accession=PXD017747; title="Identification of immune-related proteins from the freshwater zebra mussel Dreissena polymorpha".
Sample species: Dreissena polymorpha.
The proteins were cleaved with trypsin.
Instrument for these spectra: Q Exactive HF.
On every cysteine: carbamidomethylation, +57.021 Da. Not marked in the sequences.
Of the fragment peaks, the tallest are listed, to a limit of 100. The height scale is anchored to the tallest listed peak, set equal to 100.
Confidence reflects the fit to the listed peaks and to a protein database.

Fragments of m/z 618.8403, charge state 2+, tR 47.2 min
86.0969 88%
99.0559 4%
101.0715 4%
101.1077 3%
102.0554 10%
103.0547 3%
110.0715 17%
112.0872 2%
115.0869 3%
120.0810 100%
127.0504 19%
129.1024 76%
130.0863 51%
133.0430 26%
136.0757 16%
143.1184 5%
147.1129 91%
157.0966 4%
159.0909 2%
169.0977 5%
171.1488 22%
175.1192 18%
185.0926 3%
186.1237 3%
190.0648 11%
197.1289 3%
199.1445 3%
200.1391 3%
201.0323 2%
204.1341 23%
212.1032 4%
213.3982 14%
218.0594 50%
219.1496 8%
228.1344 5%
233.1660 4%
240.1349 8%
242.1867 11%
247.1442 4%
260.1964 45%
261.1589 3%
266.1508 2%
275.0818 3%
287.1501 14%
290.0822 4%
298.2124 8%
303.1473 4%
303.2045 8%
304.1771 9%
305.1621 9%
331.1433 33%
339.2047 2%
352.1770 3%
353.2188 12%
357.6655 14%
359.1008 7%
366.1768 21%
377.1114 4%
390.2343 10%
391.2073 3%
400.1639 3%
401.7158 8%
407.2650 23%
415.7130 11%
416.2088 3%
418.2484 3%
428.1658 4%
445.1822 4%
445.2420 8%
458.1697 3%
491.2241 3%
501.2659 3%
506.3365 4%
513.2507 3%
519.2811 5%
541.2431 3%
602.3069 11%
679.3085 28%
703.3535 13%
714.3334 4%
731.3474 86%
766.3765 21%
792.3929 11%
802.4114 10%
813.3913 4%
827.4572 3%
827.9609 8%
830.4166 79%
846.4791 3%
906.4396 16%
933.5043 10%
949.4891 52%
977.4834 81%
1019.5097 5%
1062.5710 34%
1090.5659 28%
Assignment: FRSPNEVFLK (confidence 0.99)
PTMs: none
Monoisotopic mass: 1235.6663 Da
Share of listed intensity explained: 66%
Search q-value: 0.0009
From protein: Uncharacterized protein (DPMN_108715, A0A9D4K9F4)
Residues: 504-513
Observed mass: 1235.666 Da
Marked peaks: immonium L/I at 86.0969; immonium K at 101.1077; immonium E at 102.0554; immonium R-NH3 at 112.0872; immonium F at 120.0810; y1-H2O at 129.1024; y1-NH3 at 130.0863; y1 at 147.1129; internal SP-CO at 157.0966; internal SP at 185.0926; internal PN at 212.1032; internal VF-CO at 219.1496; internal FL-CO at 233.1660; y2-H2O at 242.1867; internal VF at 247.1442; y2 at 260.1964; internal FL at 261.1589; b2-NH3 at 287.1501; b2 at 304.1771; b6-NH3^2 at 357.6655; b6^2 at 366.1768; y3-NH3 at 390.2343; b3 at 391.2073; y3 at 407.2650; b7^2 at 415.7130; y4 at 506.3365; b5 at 602.3069; a6 at 703.3535; b6 at 731.3474; b7-NH3 at 813.3913; b7 at 830.4166; y7 at 846.4791; y8 at 933.5043; a8 at 949.4891; b8 at 977.4834; a9 at 1062.5710; b9 at 1090.5659